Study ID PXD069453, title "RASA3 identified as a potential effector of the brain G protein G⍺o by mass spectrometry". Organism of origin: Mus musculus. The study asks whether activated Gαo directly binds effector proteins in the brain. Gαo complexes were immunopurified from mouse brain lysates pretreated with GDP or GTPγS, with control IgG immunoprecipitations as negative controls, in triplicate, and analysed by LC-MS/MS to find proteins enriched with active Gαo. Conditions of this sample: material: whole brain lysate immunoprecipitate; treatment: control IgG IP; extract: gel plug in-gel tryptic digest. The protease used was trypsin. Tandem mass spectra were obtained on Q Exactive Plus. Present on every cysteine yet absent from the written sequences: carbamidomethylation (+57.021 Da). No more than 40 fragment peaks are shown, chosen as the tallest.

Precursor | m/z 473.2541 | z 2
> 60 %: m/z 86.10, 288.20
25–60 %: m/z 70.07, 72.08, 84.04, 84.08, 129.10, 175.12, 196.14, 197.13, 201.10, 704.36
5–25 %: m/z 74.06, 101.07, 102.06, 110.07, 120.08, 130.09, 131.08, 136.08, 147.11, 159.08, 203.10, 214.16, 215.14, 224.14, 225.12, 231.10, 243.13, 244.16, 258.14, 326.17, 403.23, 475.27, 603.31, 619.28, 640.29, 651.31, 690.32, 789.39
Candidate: QLTEADLR [99%]
Modified residues: none | Intensity explained: 58% | Bond coverage: 5 of 7 | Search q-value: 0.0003 | Taxon: Mus musculus | Stretches of unproven order: Q1-L2, E4-A5
Matched peaks: 74.06 (imm T) | 84.04 (imm E-18) | 86.10 (imm L/I) | 101.07 (a1) | 102.06 (imm E) | 175.12 (y1) | 197.13 (internal-LT-18) | 203.10 (internal-TE-28) | 214.16 (a2) | 215.14 (internal-LT) | 224.14 (b2-18) | 225.12 (b2-17) | 231.10 (internal-TE) | 288.20 (y2) | 326.17 (b3-17) | 403.23 (y3) | 603.31 (y5) | 640.29 (b6-18) | 704.36 (y6)